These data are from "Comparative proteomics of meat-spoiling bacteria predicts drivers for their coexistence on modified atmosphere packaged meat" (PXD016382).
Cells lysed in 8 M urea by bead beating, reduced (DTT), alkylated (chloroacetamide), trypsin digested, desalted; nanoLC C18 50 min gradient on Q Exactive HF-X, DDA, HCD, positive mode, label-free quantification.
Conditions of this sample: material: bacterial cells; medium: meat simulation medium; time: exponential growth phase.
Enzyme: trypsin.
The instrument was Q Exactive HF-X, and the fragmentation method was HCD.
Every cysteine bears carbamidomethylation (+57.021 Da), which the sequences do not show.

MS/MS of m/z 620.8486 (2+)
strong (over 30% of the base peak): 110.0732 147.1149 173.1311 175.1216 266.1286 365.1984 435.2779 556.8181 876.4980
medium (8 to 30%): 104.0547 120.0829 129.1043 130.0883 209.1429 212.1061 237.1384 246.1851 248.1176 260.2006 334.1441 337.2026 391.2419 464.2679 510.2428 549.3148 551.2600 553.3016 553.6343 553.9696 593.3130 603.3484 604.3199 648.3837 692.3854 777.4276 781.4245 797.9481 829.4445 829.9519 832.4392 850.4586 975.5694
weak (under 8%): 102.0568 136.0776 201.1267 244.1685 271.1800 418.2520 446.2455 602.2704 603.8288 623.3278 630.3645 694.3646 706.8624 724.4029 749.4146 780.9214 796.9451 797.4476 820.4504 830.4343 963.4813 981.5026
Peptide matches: {"GAHVVEVGTMIK": "99%"}
Elemental formula: C54H93N15O16S | Monoisotopic mass: 1239.6645 Da | Precursor error: +14.6 ppm | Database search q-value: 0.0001 | Neutral mass: 1239.683 Da | Stretches of unproven order: G1-A2, G8-T9
Marked peaks: 266.1286 b3+, 876.4980 y8+, 110.0732 immonium H, 147.1149 y1+, 365.1984 b4+, 556.8181 y10++, 975.5694 y9+, 129.1043 y1-H2O+, 248.1176 b3-H2O+, 777.4276 y7+, 130.0883 y1-NH3+, 337.2026 a4+, 648.3837 y6+, 391.2419 y3+, 237.1384 int HV, 260.2006 y2+, 549.3148 y5+, 209.1429 int HV-CO, 464.2679 b5+, 104.0547 immonium M, 593.3130 b6+, 850.4586 b9+, 832.4392 b9-H2O+, 692.3854 b7+, 963.4813 b10-H2O+, 102.0568 immonium E, 981.5026 b10+